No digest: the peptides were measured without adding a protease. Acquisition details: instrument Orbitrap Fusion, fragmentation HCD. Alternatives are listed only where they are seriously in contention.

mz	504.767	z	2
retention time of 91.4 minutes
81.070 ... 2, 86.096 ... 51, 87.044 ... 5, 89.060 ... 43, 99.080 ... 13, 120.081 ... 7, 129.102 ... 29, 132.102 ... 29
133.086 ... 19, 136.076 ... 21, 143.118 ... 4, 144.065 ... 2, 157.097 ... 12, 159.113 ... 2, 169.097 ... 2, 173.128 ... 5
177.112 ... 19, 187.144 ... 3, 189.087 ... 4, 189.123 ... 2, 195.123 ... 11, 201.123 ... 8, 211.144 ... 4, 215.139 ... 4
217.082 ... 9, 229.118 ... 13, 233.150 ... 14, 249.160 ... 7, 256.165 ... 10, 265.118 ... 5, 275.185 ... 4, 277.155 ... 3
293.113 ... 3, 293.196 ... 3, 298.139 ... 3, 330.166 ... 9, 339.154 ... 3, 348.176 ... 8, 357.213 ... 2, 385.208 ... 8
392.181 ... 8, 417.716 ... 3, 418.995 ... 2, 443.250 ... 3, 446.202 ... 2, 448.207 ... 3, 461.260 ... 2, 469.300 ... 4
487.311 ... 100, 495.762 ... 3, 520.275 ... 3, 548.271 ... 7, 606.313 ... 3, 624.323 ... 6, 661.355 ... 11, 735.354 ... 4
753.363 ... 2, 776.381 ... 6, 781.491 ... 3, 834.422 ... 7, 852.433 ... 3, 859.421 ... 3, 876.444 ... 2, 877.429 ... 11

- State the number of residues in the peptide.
  Residue count: 9.

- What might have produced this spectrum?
  * GVVEYIDTL, 99%

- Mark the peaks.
  86.10 imm(L/I)
129.10 a2
132.10 y1
136.08 imm(Y)
157.10 b2
189.09 int. DT-CO
201.12 int. VE-CO
215.14 y2-H2O
217.08 int. DT
229.12 int. VE
233.15 y2
249.16 int. YI-CO
256.17 b3
265.12 int. EY-CO
277.16 int. YI
293.11 int. EY
330.17 y3-H2O
348.18 y3
357.21 a4
385.21 b4
392.18 int. VEY
443.25 y4-H2O
461.26 y4
495.76 prec-H2O++
520.28 a5
548.27 b5
606.31 y5-H2O
624.32 y5
661.36 b6
735.35 y6-H2O
753.36 y6
776.38 b7
834.42 y7-H2O
852.43 y7
859.42 b8-H2O
877.43 b8

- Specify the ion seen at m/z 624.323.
  The annotation at m/z 624.323 is y5, which stands for the last 5 residues (YIDTL), charge 1+.

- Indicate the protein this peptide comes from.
  DNA-directed RNA polymerase II subunit RPB2 (POLR2B, P30876), residues 660 to 668.